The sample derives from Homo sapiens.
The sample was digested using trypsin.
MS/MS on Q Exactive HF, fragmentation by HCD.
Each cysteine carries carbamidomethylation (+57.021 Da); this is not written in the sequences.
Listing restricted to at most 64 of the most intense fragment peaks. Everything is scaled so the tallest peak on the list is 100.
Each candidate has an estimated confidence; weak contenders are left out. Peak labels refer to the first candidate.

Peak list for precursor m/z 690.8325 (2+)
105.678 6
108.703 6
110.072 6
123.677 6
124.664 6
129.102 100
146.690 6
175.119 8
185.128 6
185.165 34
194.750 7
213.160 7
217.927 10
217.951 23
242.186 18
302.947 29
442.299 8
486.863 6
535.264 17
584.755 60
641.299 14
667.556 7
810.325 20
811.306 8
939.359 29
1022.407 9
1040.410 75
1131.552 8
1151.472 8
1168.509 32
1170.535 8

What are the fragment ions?
| m/z | ion |
|---|---|
| 175.12 | y1 |
| 185.17 | a2 |
| 213.16 | b2 |
| 242.19 | int(LK) |
| 442.30 | b4 |
| 535.26 | y4 |
| 584.76 | y9(2+) |
| 641.30 | y10(2+) |
| 810.33 | y6 |
| 939.36 | y7 |
| 1022.41 | y8-H2O |
| 1040.41 | y8 |
| 1151.47 | y9-NH3 |
| 1168.51 | y9 |

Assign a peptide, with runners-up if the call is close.
VLKTECDSWSR (prob. 0.99)

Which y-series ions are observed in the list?
y1, y4, y6, y7, y8, y9 and y10.

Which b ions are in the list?
b2 and b4.

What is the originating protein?
MAX gene-associated protein (MGA, Q8IWI9), residues 2236 to 2246.